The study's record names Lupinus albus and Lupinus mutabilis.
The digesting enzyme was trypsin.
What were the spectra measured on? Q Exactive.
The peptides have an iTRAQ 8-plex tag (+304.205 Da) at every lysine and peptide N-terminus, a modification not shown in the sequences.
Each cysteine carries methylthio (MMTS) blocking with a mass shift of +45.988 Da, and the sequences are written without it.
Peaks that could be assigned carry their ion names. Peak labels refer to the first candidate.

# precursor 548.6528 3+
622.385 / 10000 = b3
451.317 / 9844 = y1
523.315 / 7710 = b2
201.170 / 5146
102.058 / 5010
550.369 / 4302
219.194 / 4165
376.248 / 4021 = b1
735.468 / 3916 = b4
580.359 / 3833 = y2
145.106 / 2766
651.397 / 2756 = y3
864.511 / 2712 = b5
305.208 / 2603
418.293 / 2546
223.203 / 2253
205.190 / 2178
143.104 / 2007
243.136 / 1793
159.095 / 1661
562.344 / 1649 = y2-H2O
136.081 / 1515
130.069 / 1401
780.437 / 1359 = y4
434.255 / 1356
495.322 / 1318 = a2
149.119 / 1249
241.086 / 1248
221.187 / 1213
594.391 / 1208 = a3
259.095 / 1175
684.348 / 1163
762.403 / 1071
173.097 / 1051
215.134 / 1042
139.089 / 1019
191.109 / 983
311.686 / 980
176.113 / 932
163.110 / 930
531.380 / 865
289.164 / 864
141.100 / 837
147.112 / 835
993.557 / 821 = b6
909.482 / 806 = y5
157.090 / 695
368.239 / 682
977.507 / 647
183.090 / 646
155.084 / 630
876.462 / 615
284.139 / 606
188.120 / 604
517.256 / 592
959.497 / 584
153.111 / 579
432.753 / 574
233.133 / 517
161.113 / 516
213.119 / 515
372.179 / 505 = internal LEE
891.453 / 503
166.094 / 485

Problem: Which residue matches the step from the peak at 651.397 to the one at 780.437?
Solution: Gap of 129.040 observed, consistent with residue mass 129.043 for glutamate (E).

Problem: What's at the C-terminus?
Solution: Lysine [K].

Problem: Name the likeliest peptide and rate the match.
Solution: {"AFVLEEAEK": 0.99}